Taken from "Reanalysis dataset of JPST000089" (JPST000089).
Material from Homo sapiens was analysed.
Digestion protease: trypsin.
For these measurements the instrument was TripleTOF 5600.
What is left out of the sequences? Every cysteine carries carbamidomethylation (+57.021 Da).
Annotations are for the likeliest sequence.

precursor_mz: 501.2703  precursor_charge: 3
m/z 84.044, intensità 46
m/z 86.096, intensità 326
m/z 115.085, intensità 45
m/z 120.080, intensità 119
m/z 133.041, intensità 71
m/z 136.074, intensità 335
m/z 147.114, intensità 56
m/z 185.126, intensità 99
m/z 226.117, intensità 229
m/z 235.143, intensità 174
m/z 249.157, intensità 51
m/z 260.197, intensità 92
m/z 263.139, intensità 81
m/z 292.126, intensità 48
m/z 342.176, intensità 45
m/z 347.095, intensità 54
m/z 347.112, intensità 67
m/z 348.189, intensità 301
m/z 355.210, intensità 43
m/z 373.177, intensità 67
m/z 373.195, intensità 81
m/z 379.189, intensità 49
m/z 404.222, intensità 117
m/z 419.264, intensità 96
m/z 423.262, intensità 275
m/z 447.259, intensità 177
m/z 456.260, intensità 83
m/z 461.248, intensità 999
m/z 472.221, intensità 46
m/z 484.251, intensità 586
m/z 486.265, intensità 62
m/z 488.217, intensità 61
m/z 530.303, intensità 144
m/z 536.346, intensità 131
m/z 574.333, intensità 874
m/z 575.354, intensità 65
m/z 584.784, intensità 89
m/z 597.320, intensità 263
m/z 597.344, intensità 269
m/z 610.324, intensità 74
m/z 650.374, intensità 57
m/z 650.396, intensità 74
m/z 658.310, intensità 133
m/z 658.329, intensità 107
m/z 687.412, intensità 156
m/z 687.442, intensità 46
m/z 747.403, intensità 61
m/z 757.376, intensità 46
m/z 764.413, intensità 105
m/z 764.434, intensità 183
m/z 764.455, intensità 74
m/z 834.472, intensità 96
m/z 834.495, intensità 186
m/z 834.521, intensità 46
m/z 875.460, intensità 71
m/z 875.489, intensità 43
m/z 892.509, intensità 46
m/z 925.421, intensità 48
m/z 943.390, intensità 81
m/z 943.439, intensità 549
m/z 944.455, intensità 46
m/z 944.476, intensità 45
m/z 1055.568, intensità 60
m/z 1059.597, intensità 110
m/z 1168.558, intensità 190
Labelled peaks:
y1 +K	147.11
y2 +L	260.20
y3 +Y	423.26
y4 +I	536.35
y5 +N	650.40
y6 +N	764.43
y8 +YQ	1055.57
b2 +LA	185.13
b3 +Y	348.19
b4 +V	447.26
b5 +Y	610.32
y6-NH3	747.40
y7-NH3	875.46
a4	419.26
NNI internal	342.18
immonium Q-NH3	84.04
immonium L/I	86.10
immonium Y	136.07
Likeliest peptide: LAYVYQNNIYLK (0.99)
PTMs: none | Formula: C72H108N16O19 | Calculated mass: 1500.7977 Da | Precursor error: -5.7 ppm | Explained intensity: 26% | Bonds covered: 10 of 11 | Measured neutral mass: 1500.789 Da | Residues whose order the peaks leave open: L1-A2